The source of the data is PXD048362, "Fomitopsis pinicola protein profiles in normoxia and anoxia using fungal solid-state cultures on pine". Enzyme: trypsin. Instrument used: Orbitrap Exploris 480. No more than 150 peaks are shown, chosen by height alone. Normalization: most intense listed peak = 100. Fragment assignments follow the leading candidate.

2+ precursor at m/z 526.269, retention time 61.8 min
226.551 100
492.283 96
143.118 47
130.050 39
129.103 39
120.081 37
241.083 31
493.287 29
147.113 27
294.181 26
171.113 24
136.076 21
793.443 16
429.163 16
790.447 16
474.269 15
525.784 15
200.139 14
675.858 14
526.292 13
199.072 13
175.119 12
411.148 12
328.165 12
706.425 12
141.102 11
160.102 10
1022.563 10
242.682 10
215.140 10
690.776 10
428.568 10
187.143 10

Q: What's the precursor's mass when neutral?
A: 1050.523 Da, from (m/z − 1.00728) × 2.

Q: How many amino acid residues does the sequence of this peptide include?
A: 9 residues long.

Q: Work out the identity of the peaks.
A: {"120.081": "immonium F", "129.103": "y1-H2O", "130.050": "b1", "147.113": "y1", "187.143": "int(TI-CO)", "215.140": "int(TI)", "241.083": "b2-H2O", "294.181": "y2", "429.163": "b4-H2O", "474.269": "y4-H2O", "492.283": "y4", "493.287": "y4 iso1", "793.443": "y7"}

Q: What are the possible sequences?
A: [+42.0106]-SESTIPTFK (confidence 99%)

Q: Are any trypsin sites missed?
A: None present.